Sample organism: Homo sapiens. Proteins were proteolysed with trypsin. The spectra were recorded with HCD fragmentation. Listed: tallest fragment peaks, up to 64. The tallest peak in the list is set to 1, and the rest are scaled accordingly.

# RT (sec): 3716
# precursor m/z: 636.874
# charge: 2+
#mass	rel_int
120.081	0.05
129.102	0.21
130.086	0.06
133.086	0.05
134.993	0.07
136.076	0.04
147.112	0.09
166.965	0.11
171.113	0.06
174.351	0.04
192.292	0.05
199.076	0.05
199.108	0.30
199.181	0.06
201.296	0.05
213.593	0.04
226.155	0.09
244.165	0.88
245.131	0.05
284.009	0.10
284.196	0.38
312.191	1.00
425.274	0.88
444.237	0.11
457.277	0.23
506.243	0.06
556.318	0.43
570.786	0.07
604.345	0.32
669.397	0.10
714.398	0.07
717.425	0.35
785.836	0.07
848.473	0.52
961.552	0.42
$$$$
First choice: [Acetyl]-GVLLMLFGGVPK
Confidence: 0.99
Modified residues: acetylation on the N-terminus
Formula: C61H101N13O14S
Calculated mass: 1271.7312 Da
Bonds covered: 8 of 11
Interpreted peaks:
  312.191 b3
  244.165 y2
  425.274 b4
  848.473 y8
  556.318 b5
  961.552 y9
  284.196 a3
  717.425 y7
  604.345 y6
  199.108 b2
  457.277 y5
  129.102 y1-H2O
  669.397 b6
  147.112 y1
  226.155 y2-H2O
  171.113 a2
  130.086 y1-NH3
  245.131 internal-LM
  120.081 imm(F)